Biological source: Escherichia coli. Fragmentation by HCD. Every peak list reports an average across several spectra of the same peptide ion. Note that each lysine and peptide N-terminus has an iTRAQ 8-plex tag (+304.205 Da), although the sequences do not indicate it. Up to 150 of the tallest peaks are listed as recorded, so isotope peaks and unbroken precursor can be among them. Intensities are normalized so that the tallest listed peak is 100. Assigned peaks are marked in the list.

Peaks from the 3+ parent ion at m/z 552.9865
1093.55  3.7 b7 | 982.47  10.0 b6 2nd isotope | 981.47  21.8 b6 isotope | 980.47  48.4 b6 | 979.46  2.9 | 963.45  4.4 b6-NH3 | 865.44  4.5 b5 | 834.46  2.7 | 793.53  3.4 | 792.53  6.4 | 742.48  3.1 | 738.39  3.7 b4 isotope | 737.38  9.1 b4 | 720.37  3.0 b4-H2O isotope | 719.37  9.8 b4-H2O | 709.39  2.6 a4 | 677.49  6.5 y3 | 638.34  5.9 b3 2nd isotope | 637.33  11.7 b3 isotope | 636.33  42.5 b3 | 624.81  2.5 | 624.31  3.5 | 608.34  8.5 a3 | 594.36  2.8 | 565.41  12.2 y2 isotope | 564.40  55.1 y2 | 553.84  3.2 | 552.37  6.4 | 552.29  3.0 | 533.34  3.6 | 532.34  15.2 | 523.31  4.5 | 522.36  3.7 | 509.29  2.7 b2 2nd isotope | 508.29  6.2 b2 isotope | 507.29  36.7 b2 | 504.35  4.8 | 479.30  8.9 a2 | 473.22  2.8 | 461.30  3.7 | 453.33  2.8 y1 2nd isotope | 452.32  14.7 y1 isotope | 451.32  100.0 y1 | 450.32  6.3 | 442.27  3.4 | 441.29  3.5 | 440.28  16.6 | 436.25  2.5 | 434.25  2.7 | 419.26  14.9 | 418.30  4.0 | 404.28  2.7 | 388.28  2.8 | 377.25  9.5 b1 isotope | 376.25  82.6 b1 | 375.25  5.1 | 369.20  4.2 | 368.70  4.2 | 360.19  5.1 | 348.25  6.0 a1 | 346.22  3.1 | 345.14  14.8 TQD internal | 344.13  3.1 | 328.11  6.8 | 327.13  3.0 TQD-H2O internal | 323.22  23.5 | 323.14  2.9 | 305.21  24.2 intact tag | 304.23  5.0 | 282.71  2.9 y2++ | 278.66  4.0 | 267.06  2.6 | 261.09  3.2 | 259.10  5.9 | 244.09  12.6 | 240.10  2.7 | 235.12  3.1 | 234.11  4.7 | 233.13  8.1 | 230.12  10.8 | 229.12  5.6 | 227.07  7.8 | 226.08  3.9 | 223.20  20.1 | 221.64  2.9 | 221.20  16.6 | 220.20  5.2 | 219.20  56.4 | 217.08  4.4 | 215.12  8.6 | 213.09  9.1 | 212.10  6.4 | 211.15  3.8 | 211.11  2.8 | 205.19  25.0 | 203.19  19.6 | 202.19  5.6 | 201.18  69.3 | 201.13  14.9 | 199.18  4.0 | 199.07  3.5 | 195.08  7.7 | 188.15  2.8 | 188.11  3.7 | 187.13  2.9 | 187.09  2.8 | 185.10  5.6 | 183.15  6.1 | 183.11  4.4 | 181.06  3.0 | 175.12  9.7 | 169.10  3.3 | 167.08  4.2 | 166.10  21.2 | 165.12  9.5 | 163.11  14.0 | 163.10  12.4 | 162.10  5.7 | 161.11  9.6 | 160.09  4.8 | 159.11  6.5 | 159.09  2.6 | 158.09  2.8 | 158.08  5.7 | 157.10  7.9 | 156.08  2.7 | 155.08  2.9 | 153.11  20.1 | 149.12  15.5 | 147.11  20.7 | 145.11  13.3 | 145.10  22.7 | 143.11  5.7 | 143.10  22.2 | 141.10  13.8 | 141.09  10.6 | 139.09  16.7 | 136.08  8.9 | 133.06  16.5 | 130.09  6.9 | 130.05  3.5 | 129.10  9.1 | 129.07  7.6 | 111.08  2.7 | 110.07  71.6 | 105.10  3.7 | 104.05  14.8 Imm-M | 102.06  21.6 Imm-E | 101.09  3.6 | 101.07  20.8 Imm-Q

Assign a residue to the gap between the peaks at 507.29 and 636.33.
A gap of 129.04 fits glutamate (E), residue mass 129.04.

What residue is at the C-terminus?
K, lysine.

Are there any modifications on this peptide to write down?
No, none.

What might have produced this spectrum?
AMETQDIIK [very high]